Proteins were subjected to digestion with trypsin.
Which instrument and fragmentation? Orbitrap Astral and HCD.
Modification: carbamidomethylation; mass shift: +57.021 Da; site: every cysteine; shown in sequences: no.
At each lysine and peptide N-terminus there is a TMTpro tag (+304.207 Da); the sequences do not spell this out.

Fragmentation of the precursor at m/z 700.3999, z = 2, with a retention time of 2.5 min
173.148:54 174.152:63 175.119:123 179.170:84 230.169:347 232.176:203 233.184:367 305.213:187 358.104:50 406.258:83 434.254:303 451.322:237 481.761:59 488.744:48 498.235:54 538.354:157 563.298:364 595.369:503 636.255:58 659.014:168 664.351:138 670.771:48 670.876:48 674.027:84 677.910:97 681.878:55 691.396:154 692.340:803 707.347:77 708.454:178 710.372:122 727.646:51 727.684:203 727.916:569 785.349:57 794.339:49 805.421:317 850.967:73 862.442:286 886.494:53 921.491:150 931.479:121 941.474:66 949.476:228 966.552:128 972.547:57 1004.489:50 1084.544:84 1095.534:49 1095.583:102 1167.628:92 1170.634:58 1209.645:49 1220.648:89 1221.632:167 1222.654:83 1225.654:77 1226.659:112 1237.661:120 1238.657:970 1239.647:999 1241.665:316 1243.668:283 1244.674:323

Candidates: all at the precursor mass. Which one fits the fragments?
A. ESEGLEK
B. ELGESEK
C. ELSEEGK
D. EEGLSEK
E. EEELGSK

The answer is EEELGSK, option E. A count of matched b and y ions gives 5 for A, 4 for B, 4 for C, 5 for D and 11 for E.

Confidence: 99%
Labelled peaks: intact tag (305.213), a1 (406.258), b1 (434.254), y1 (451.322), y2 (538.354), b2 (563.298), y3 (595.369), a3 (664.351), parent-H2O++ (691.396), b3 (692.340), y4 (708.454), b4 (805.421), b5 (862.442), b6-H2O (931.479), b6 (949.476), y6 (966.552)